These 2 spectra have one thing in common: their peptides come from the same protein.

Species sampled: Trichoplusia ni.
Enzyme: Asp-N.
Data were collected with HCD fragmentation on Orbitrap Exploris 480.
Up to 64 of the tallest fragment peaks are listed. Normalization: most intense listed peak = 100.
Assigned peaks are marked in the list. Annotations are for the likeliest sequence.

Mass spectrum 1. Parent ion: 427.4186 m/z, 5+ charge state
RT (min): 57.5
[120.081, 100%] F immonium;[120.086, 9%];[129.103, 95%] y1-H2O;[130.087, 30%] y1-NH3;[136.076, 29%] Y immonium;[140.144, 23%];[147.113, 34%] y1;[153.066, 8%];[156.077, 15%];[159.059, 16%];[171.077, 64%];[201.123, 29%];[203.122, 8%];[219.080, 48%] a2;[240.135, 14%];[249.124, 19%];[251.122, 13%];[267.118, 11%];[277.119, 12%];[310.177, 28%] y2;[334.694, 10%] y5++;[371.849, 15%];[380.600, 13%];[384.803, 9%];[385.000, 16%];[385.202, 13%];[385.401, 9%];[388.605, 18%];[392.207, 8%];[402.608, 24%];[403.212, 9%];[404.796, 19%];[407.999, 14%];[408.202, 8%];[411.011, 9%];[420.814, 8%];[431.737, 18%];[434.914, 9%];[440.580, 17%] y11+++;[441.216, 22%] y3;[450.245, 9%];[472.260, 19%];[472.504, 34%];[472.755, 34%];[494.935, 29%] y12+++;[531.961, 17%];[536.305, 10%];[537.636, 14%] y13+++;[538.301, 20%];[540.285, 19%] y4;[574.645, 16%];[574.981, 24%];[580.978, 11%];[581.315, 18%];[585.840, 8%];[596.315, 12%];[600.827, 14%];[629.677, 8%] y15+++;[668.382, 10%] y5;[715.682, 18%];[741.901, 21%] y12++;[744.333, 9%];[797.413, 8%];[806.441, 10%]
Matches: {"DMFEKYGRITSHKVMYK": "firm"}

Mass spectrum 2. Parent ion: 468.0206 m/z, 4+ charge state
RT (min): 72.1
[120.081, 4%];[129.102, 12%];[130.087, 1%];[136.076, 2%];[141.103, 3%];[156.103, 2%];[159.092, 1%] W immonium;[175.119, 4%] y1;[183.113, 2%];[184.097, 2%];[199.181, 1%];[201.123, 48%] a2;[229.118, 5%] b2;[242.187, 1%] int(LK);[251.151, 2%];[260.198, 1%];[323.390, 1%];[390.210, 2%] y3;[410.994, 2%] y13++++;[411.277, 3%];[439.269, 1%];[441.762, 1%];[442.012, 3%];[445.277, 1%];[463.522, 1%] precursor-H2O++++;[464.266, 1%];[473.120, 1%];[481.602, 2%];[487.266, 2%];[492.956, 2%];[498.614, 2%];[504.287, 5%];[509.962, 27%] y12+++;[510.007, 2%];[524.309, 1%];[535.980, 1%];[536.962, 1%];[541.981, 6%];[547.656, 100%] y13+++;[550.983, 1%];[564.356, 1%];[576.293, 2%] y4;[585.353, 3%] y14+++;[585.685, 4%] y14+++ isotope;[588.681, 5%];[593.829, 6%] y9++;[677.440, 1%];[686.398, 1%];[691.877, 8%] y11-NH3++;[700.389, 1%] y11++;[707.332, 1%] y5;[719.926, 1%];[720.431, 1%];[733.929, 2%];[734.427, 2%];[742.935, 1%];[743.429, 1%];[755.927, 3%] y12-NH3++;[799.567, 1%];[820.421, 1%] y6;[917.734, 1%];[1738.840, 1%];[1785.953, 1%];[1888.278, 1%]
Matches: {"DILKGRPIRIMWSQR": "firm"}

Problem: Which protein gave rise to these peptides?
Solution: Polyadenylate-binding protein (LOC113496349, A0A7E5VT50).

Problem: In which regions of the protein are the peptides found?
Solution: DILKGRPIRIMWSQR (75-89), DMFEKYGRITSHKVMYK (210-226).

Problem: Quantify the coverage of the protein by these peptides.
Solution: 5% coverage, from 32 of 611 residues.